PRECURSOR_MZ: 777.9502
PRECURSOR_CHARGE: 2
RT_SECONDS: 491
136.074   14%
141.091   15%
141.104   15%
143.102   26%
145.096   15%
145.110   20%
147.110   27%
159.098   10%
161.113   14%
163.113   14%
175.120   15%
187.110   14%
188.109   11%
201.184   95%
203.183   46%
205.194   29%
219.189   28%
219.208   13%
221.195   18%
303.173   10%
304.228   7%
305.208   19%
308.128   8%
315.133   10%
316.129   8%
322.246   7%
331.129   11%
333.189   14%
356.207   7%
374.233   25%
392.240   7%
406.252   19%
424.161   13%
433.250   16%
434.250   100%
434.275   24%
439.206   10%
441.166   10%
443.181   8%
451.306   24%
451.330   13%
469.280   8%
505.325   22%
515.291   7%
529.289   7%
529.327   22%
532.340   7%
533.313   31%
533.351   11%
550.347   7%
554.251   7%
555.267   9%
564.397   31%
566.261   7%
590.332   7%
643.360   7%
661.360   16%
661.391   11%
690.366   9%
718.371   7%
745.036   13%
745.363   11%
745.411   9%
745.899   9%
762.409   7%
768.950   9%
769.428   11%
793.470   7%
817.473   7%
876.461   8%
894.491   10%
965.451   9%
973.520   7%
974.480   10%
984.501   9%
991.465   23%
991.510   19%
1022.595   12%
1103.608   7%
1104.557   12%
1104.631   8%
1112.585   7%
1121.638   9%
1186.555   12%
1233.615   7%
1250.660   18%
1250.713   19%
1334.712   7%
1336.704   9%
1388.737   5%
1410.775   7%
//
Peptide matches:
1. [+304.2054]-EVQTNDLK[+304.2054], 99%
Formula: C53[13C]14H115N17[15N]2O22 | Error: -1.0 ppm | Share of listed intensity explained: 29% | Cleavages seen: 7 of 7 | Stretches of unproven order: none
Peak annotations:
* 434.250 = b1
* 533.313 = b2
* 564.397 = y2
* 451.306 = y1
* 505.325 = a2
* 305.208 = intact tag
* 406.252 = a1
* 991.510 = b6
* 1022.595 = y6
* 1104.557 = b7
* 661.391 = b3
* 769.428 = precursor-17^2
* 974.480 = b6-17
* 768.950 = precursor-18^2
* 745.411 = b4-17
* 1121.638 = y7
* 1104.631 = y7-17
* 876.461 = b5
* 762.409 = b4
* 643.360 = b3-18
* 793.470 = y4
* 1103.608 = y7-18

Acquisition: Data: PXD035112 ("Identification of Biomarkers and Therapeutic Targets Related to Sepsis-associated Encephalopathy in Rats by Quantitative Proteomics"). Species: Rattus norvegicus. The protease used was trypsin. MS instrument: TripleTOF 5600.